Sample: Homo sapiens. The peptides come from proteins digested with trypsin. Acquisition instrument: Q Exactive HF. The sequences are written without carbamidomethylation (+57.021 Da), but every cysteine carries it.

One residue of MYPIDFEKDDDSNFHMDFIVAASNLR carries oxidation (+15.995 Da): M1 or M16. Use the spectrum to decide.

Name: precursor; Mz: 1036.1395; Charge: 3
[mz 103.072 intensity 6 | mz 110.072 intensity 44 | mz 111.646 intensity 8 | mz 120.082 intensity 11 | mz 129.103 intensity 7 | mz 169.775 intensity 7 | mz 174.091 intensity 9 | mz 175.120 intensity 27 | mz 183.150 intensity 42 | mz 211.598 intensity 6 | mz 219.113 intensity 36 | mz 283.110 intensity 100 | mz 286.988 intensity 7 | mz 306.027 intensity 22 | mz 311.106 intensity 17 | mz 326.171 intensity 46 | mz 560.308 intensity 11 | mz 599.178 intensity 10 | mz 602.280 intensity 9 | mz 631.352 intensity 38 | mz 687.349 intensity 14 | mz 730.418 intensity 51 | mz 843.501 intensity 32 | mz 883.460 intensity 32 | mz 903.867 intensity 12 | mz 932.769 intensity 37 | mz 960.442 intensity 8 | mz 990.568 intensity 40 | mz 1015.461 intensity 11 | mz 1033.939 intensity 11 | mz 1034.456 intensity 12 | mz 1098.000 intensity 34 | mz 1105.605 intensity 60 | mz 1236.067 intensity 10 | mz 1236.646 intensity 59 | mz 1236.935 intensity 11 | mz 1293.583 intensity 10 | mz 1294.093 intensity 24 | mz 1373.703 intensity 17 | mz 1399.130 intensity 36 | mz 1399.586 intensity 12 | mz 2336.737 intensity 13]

The fragment evidence, b2 at 311.106, y19(2+) at 1098.000 and y11 at 1236.646, agrees with M1 but not with M16. Site assignment: M1 (M[+15.9949]YPIDFEKDDDSNFHMDFIVAASNLR).

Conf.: confident, 99%
Assigned peaks: y1 = 175.12; y5 = 560.31; y6 = 631.35; y7 = 730.42; y8 = 843.50; y9 = 990.57; y10 = 1105.61; y11 = 1236.65; y12 = 1373.70; y12(2+) = 687.35; y19(2+) = 1098.00; y21(2+) = 1236.07; y22(2+) = 1293.58; y24(3+) = 932.77; b2 = 311.11; a2 = 283.11; internal PID = 326.17; internal PIDFE = 602.28; immonium H = 110.07; immonium F = 120.08; y22(2+)+i = 1294.09